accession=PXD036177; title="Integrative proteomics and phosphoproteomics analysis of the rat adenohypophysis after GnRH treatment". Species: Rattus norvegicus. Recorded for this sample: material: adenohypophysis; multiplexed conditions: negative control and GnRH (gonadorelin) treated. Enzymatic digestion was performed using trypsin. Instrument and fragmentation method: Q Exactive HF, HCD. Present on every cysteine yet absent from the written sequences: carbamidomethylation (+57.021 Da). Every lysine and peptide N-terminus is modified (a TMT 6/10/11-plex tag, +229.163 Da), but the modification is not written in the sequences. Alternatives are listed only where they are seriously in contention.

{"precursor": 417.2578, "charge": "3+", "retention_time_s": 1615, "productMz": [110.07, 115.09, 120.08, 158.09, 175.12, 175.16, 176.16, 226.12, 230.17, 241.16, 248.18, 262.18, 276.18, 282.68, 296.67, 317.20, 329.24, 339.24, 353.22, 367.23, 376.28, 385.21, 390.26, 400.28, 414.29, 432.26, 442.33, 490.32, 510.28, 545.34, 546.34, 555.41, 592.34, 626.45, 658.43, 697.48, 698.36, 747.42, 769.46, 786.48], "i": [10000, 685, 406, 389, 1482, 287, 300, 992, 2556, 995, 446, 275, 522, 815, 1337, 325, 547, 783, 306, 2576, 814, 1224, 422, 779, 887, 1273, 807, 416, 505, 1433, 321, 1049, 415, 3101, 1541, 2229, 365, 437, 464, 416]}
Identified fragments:
- 110.07: Imm-H
- 367.23: b1+
- 230.17: cleaved tag
- 658.43: y6+
- 175.12: y1+
- 545.34: y5+
- 296.67: b3++
- 432.26: y4+
- 226.12: internal PQ
- 339.24: a1+
- 769.46: y7-NH3+
- 786.48: y7+
- 592.34: b3+
- 158.09: y1-NH3+
- 353.22: b4++
Rank 1: HPQLLSGIR
How sure: confident
PTMs: only the fixed ones
Molecular formula: C53[13C]4H97N16[15N]O14
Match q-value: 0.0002
From protein: Adenosylhomocysteinase (Ahcy, P10760)
Location: 143-151
Organism: Rattus norvegicus
Order not shown by the fragments: S6-I8